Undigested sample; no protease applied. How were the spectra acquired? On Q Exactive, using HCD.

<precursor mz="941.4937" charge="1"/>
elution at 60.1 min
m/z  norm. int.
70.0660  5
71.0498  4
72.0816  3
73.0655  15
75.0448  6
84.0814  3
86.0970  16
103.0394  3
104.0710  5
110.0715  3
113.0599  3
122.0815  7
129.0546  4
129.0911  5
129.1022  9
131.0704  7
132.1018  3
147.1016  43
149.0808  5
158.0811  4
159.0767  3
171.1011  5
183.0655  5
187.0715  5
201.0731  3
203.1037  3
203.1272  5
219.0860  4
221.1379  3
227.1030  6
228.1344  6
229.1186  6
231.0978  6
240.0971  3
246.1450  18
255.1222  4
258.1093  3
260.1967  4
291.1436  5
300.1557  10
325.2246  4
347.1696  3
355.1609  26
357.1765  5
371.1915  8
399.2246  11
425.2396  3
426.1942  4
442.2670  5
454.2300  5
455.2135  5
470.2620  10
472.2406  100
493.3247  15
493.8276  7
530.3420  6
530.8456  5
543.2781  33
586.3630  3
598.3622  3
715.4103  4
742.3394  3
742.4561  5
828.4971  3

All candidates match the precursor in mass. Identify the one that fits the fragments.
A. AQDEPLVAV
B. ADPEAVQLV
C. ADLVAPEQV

Option C. Number of matched b and y ions: 0 for A, 1 for B and 7 for C.

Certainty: 0.98
Peak labels: 70.0660: imm(P), 72.0816: imm(V), 86.0970: imm(L/I), 159.0767: a2, 187.0715: b2, 227.1030: PE internal, 228.1344: y2-18, 229.1186: DL internal, 240.0971: EQ-18 internal, 246.1450: y2, 258.1093: EQ internal, 300.1557: b3, 355.1609: PEQ internal, 357.1765: y3-18, 399.2246: b4, 442.2670: a5, 454.2300: y4-18, 455.2135: y4-17, 470.2620: b5, 472.2406: y4, 543.2781: y5